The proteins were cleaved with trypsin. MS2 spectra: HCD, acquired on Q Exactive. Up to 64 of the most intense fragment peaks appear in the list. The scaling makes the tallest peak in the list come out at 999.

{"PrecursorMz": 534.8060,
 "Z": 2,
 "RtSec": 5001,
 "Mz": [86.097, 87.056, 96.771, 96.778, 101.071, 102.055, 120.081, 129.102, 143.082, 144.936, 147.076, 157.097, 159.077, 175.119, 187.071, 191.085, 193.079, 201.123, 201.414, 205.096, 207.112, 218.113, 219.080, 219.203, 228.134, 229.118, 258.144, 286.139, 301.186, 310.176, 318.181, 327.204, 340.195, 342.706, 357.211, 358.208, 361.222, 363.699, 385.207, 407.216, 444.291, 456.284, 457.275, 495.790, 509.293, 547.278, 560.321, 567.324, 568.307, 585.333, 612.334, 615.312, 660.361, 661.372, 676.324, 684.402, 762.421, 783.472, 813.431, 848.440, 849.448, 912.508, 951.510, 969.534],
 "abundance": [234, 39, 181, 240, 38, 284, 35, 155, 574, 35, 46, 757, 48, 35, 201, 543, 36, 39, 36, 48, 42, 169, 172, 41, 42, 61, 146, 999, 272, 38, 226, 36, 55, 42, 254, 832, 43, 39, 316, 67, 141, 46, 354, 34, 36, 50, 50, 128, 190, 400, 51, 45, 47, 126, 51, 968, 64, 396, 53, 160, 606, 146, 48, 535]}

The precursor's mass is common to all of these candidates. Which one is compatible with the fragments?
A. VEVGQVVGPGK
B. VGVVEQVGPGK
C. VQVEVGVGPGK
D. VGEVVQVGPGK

VGEVVQVGPGK (D).

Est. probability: 0.99
Explained peaks: imm Q 101.071 | imm E 102.055 | a2 129.102 | b2 157.097 | internal GE-CO 159.077 | internal GE 187.071 | internal EV-CO 201.123 | internal VQ 228.134 | internal EV 229.118 | a3 258.144 | b3 286.139 | y3 301.186 | internal VVQ 327.204 | y4-H2O 340.195 | y7^2 342.706 | a4 357.211 | y4 358.208 | b4 385.207 | y5 457.275 | y6-NH3 568.307 | y6 585.333 | b6 612.334 | y7 684.402 | y8 783.472 | y9 912.508 | y10 969.534